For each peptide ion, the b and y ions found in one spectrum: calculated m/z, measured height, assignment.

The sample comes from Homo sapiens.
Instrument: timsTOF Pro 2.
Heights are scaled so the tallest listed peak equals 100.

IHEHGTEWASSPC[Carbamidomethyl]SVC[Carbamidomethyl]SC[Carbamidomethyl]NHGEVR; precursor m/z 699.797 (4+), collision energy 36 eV
'274.187','14' (y2)
'380.193','24' (b3)
'403.230','26' (y3)
'436.196','23' (y7++)
'460.251','32' (y4)
'495.725','32' (b8++)
'531.244','6' (b9++)
'559.727','26' (y9++)
'574.760','89' (b10++)
'597.310','34' (y5)
'609.261','21' (y10++)
'675.321','17' (b6)
'711.353','35' (y6)
'732.792','26' (y12++)
'781.319','100' (y13++)
'804.363','19' (b7)
'824.835','27' (y14++)
'868.351','42' (y15++)
'871.384','13' (y7)
'958.416','9' (y8)
'990.443','24' (b8)
'1061.480','28' (b9)
'1100.436','20' (b19++)
'1148.512','24' (b10)
'1217.515','12' (y10)
'1304.547','21' (y11)

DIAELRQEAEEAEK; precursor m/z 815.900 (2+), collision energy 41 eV
'276.155','66' (y2)
'300.155','74' (b3)
'347.193','33' (y3)
'605.278','58' (y5)
'676.315','71' (y6)
'698.383','100' (b6)
'826.442','57' (b7)
'933.416','52' (y8)
'1089.517','51' (y9)
'1155.564','53' (b10)
'1284.607','20' (b11)
'1355.644','80' (b12)
'1484.686','96' (b13)

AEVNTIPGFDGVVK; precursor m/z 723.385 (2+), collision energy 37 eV
'201.087','1' (b2)
'246.181','1' (y2)
'300.155','4' (b3)
'345.250','1' (y3)
'402.271','3' (y4)
'414.198','4' (b4)
'515.246','15' (b5)
'517.298','3' (y5)
'628.330','14' (b6)
'664.366','2' (y6)
'721.388','4' (y7)
'725.383','1' (b7)
'782.404','1' (b8)
'818.441','100' (y8)
'929.473','1' (b9)
'931.525','6' (y9)
'1032.572','5' (y10)
'1146.615','6' (y11)
'1245.684','3' (y12)
'1299.658','1' (b13)
'1374.726','1' (y13)

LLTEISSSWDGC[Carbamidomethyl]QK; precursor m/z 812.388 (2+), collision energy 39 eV
'328.223','100' (b3)
'435.202','67' (y3)
'457.266','61' (b4)
'492.223','49' (y4)
'570.350','81' (b5)
'607.250','49' (y5)
'657.382','62' (b6)
'744.414','31' (b7)
'793.330','58' (y6)
'831.446','47' (b8)
'880.362','80' (y7)
'967.394','35' (y8)
'1054.426','56' (y9)
'1167.510','68' (y10)
'1397.600','63' (y12)

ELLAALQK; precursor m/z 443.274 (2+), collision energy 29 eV
'243.134','3' (b2)
'275.171','11' (y2)
'356.218','6' (b3)
'388.255','13' (y3)
'427.255','1' (b4)
'459.293','33' (y4)
'498.292','7' (b5)
'530.330','100' (y5)
'643.414','84' (y6)
'756.498','5' (y7)

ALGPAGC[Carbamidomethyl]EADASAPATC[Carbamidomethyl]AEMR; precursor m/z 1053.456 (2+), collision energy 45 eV
'410.240','100' (b5)
'506.239','44' (y4)
'627.292','31' (b7)
'767.317','46' (y6)
'827.372','48' (b9)
'935.407','50' (y8)
'942.399','39' (b10)
'1006.444','90' (y9)
'1164.514','37' (y11)
'1171.505','52' (b13)
'1279.541','57' (y12)

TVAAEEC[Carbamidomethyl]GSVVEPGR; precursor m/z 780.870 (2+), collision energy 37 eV
'272.160','42' (b3)
'329.193','48' (y3)
'458.236','100' (y4)
'472.240','40' (b5)
'557.304','34' (y5)
'601.283','17' (b6)
'656.373','33' (y6)
'743.405','31' (y7)
'761.313','28' (b7)
'800.426','48' (y8)
'818.335','21' (b8)
'905.367','19' (b9)
'960.457','40' (y9)
'1004.435','19' (b10)
'1089.499','24' (y10)
'1103.504','3' (b11)
'1218.542','24' (y11)
'1289.579','17' (y12)

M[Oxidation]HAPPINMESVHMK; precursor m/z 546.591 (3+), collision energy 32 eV
'278.153','89' (y2)
'285.102','94' (b2)
'356.139','66' (b3)
'415.212','55' (y3)
'431.202','48' (y7++)
'453.191','100' (b4)
'454.710','66' (b8++)
'488.223','63' (y8++)
'514.281','57' (y4)
'550.244','21' (b5)
'601.313','64' (y5)
'641.818','82' (y11++)
'663.328','80' (b6)
'677.336','43' (y12++)
'730.355','38' (y6)
'777.371','12' (b7)
'861.396','36' (y7)
'975.439','4' (y8)
'1088.523','20' (y9)
'1124.486','58' (b10)
'1185.575','35' (y10)
'1223.555','20' (b11)

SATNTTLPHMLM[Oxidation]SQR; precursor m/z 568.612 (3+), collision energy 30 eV
'459.718','34' (y7++)
'508.244','60' (y8++)
'564.786','49' (y9++)
'615.310','39' (y10++)
'650.329','5' (y5)
'665.834','82' (y11++)
'722.855','100' (y12++)
'773.379','53' (y13++)
'1015.481','30' (y8)

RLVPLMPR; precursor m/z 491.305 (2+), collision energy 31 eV
'369.261','50' (b3)
'516.296','81' (y4)
'579.398','55' (b5)
'613.349','61' (y5)
'710.438','56' (b6)
'712.417','48' (y6)
'825.502','100' (y7)

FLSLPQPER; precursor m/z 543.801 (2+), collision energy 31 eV
'261.160','34' (b2)
'348.192','29' (b3)
'401.214','100' (y3)
'529.273','23' (y4)
'626.326','83' (y5)
'739.410','23' (y6)
'826.442','98' (y7)
'939.526','32' (y8)

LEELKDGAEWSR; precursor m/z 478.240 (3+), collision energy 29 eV
'262.151','36' (y2)
'372.177','49' (b3)
'448.230','54' (y3)
'474.730','100' (y8++)
'531.272','51' (y9++)
'577.273','34' (y4)
'595.794','50' (y10++)
'648.310','59' (y5)
'660.315','67' (y11++)
'705.331','50' (y6)
'820.358','66' (y7)
'948.453','37' (y8)

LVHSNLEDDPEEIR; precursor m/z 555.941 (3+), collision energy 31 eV
'288.203','61' (y2)
'322.174','81' (y5++)
'350.219','68' (b3)
'397.214','65' (b7++)
'437.251','3' (b4)
'512.241','55' (b9++)
'546.288','58' (y4)
'551.294','66' (b5)
'643.341','100' (y5)
'664.378','80' (b6)
'758.368','34' (y6)
'793.420','22' (b7)
'873.395','43' (y7)
'908.447','29' (b8)
'1002.437','32' (y8)
'1023.474','34' (b9)

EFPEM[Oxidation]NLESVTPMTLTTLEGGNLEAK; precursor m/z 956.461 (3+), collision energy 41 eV
'623.338','43' (y12++)
'631.341','100' (y6)
'688.362','74' (y7)
'764.292','50' (b6)
'817.405','50' (y8)
'931.482','36' (y18++)
'1031.537','69' (y10)
'1132.584','28' (y11)
'1192.519','37' (b10)